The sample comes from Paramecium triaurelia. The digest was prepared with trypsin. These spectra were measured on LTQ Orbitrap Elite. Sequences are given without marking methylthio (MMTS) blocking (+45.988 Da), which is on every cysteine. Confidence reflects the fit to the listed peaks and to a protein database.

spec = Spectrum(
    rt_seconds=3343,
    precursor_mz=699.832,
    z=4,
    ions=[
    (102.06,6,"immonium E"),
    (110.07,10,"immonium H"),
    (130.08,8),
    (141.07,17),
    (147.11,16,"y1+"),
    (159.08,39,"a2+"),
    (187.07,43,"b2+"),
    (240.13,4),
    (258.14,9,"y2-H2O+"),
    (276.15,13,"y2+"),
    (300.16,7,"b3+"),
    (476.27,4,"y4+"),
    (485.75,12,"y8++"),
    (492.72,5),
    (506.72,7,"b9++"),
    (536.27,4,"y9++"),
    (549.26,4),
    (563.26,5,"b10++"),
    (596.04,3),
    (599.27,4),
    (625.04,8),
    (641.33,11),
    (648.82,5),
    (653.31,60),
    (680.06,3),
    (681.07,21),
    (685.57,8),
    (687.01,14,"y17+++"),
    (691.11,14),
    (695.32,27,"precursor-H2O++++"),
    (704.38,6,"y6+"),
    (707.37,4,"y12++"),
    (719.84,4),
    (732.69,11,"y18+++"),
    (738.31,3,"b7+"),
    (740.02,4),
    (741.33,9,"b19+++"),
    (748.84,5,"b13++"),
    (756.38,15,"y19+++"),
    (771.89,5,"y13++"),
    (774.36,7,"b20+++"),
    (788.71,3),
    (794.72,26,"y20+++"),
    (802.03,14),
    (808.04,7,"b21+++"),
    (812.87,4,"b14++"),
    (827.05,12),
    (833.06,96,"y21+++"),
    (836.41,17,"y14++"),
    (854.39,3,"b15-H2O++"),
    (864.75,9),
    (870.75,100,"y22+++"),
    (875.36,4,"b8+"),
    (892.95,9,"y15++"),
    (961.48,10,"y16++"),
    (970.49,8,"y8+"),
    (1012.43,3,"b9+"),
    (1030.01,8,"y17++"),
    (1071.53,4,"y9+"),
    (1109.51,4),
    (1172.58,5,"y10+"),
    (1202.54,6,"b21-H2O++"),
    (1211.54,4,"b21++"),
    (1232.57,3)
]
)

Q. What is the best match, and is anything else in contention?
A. GELDDAHHHIEELQTTHEEVTVEK
How sure: secure, 99%
Lower-ranked matches: none

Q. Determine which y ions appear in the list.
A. y1, y2, y4, y6, y8, y9, y10, y12, y13, y14, y15, y16, y17, y18, y19, y20, y21 and y22.

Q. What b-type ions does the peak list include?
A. b2, b3, b7, b8, b9, b10, b13, b14, b19, b20 and b21.

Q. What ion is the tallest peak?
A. It is y22+++ at m/z 870.75: the last 22 residues (LDDAHHHIEELQTTHEEVTVEK), charge 3+.

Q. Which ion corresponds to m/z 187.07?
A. m/z 187.07, ion b2+, the first 2 residues (GE), charge 1+.